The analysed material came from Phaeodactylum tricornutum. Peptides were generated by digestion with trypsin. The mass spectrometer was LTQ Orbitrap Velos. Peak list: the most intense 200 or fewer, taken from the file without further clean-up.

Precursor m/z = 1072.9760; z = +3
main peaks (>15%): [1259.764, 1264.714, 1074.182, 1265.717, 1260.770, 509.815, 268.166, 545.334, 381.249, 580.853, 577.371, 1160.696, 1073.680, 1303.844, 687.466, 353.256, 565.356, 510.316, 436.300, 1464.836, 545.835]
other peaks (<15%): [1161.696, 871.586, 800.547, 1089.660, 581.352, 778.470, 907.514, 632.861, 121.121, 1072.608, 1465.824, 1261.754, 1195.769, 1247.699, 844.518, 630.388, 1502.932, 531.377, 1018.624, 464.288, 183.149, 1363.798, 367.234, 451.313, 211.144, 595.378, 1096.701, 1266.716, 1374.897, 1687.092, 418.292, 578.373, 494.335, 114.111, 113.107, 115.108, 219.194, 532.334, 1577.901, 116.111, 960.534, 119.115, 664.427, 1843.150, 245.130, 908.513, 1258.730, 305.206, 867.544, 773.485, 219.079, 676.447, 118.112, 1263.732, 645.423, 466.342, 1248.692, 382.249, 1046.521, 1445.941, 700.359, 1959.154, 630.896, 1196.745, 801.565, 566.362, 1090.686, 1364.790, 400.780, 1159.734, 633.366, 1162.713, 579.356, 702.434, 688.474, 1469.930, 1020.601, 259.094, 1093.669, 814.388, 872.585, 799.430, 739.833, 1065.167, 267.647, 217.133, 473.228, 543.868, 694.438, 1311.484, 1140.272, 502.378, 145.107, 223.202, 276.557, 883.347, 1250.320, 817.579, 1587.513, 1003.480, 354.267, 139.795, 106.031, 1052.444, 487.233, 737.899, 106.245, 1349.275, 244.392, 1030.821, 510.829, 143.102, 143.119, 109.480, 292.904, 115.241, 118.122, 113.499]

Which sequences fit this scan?
  (itraq8)-LLGVLAM(ox)AAVPLGLITVPFIENVNK(itraq8), probability 99%

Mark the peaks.
reporter 113.107, reporter 114.111, reporter 115.108, reporter 116.111, reporter 118.112, reporter 118.122, reporter 119.115, reporter 121.121, int. PL-CO 183.149, int. PL 211.144, int. AM(ox) 219.079, int. AVP 268.166, int. VPLG 367.234, int. AVPL 381.249, int. AVPL isotope 382.249, b1 418.292, y1 451.313, int. PLGLI 494.335, b2 531.377, y2 565.356, y2 isotope 566.362, int. PLGLIT 595.378, y8++ 632.861, y8++ isotope 633.366, y3 664.427, b4 687.466, b4 isotope 688.474, int. PFIENV 700.359, y4 778.470, b5 800.547, b6 871.586, b6 isotope 872.585, y5 907.514, y5 isotope 908.513, b7 1018.624, y6 1020.601, b8 1089.660, b9-CH4SO 1096.701, b9 1160.696, b9 isotope 1161.696, b10-CH4SO 1195.769, y8-NH3 1247.699, y8-NH3 isotope 1248.692, b10 1259.764, b10 isotope 1260.770, y8 1264.714, y8 isotope 1265.717, y8 2nd isotope 1266.716, y9 1363.798, y9 isotope 1364.790, y10 1464.836, y11 1577.901

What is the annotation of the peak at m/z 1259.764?
The peak at m/z 1259.764 is assigned to b10, which represents the first 10 residues (LLGVLAMAAV), charge 1+.

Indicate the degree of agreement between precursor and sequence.
The calculated value is m/z 1072.9800, and the resulting error is -3.7 ppm.